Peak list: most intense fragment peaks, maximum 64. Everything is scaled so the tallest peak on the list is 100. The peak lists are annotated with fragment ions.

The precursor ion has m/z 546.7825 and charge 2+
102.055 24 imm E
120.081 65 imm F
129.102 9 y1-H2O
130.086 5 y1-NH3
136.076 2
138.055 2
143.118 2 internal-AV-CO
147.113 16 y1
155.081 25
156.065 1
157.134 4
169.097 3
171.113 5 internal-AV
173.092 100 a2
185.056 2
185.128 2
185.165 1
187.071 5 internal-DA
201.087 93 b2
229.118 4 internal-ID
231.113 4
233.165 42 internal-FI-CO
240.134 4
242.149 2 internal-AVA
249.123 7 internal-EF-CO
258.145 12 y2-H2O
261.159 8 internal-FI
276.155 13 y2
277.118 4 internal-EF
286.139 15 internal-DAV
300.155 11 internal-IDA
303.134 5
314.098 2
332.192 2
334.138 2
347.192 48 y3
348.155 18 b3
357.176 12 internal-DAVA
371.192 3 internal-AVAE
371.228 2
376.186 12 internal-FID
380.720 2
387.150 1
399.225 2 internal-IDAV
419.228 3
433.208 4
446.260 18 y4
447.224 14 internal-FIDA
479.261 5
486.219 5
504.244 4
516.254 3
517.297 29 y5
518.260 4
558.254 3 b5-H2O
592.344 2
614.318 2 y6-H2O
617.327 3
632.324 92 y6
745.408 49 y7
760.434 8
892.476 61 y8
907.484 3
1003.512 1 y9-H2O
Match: AEFIDAVAEK (confidence 0.99)
Modified residues: none | Formula: C49H77N11O17 | Error: +0.5 ppm | Explained intensity: 88% | Neutral mass: 1091.550 Da | Residues the ladder does not order: A1-E2

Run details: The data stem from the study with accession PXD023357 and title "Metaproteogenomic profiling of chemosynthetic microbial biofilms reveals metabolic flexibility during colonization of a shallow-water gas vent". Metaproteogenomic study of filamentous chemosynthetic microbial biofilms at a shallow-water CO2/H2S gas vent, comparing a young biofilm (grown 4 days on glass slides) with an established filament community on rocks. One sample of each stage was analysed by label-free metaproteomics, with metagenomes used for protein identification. Conditions of this sample: organism: microbial mat metagenome (Epsilon- and Gammaproteobacteria); material: filamentous microbial biofilm; setting: shallow-water marine gas vent, about 3 m depth; extract: total protein, Laemmli buffer and urea, in-gel trypsin digest; method: label-free nanoLC-MS/MS, C18, Q Exactive HF, data-dependent acquisition. Enzyme: trypsin.